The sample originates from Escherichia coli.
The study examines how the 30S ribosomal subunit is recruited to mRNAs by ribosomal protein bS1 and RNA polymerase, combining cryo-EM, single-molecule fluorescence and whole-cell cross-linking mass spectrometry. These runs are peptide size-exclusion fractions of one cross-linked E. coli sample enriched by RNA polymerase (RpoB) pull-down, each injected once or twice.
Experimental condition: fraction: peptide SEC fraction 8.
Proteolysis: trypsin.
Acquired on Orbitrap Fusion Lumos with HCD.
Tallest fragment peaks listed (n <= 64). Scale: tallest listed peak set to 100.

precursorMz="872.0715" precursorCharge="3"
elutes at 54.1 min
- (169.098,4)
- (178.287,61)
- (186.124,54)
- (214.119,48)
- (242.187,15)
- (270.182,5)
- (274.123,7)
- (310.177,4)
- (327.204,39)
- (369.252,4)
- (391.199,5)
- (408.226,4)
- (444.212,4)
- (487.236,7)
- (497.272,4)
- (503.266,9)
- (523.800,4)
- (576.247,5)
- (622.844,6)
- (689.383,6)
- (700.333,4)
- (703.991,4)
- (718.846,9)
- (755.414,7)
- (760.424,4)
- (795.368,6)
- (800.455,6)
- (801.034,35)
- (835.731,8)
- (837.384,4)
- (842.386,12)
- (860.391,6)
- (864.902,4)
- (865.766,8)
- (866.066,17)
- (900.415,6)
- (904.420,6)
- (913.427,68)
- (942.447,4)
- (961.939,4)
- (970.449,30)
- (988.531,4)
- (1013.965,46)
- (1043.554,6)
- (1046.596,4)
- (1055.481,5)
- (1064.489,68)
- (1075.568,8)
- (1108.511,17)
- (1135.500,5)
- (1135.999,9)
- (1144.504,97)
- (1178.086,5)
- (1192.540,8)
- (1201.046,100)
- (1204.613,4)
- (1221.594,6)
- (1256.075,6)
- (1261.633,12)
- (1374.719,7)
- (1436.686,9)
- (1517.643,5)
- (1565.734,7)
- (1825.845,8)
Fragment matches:
ion	m/z
y3 +W[Trp->Kynurenin]AK	408.226
y5 +YE	700.333
y7 +EA	900.415
y9 +HA	1108.511
y10 +L	1221.594
y12 +SQ	1436.686
y12++	718.846
y13 +E	1565.734
y14++ +Y	864.902
y15 +P	1825.845
y15++	913.427
y16++ +N	970.449
y17++ +S	1013.965
y18++ +T	1064.489
y19++ +C[Carbamidomethyl]	1144.504
y20++ +L	1201.046
y20+++	801.034
b2 +NV	214.119
b3 +L	327.204
b4 +C[Carbamidomethyl]	487.236
y3-NH3	391.199
y15-H2O++	904.420
y16-NH3++	961.939
y18-H2O++	1055.481
y19-H2O++	1135.500
y19-NH3++	1135.999
y20-NH3++	1192.540
b3-NH3	310.177
a2	186.124
parent-H2O+++	866.066
internal LC[Carbamidomethyl]	274.123
Top candidate: NVLC[Carbamidomethyl]TSNPYESQLHAEAYEW[Trp->Kynurenin]AK (90%)
Modifications: carbamidomethylation on C4 and oxidation to kynurenine on W20
Chemical formula: C114H168N30O39S
Protein: Sulfite reductase [NADPH] hemoprotein beta-component (cysI, Q8X7U2)
Position in protein: 154-175
Protein's organism: Escherichia coli
Observed mass: 2613.193 Da
Residues the ladder does not order: N1-V2, S11-Q12, H14-A15, E16-A17, Y18-E19, W20-K22